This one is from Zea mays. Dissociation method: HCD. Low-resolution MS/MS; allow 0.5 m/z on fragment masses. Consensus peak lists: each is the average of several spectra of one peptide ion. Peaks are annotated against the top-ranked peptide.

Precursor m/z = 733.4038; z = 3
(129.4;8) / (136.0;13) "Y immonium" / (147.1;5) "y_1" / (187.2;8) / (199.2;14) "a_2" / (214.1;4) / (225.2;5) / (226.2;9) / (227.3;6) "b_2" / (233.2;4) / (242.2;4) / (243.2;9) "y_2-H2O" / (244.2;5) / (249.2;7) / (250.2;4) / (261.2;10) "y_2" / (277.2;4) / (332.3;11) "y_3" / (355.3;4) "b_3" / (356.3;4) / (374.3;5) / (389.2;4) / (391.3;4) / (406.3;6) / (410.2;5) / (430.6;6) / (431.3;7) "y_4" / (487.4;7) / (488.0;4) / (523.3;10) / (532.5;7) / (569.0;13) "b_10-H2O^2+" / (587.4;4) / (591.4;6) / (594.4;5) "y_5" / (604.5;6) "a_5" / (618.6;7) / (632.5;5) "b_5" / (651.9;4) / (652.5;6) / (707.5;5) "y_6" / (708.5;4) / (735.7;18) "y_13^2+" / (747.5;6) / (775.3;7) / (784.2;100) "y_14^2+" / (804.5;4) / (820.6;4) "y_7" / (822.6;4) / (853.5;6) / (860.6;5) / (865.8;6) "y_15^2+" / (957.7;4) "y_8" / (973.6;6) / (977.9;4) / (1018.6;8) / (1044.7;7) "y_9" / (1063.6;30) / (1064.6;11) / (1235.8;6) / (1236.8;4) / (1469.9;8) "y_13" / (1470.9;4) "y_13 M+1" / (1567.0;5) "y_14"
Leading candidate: LLQNYPPTNISHLLYVANK, high
Elemental formula: C102H160N26O28; Theoretical neutral mass: 2197.1895 Da; Order not shown by the fragments: P7-I10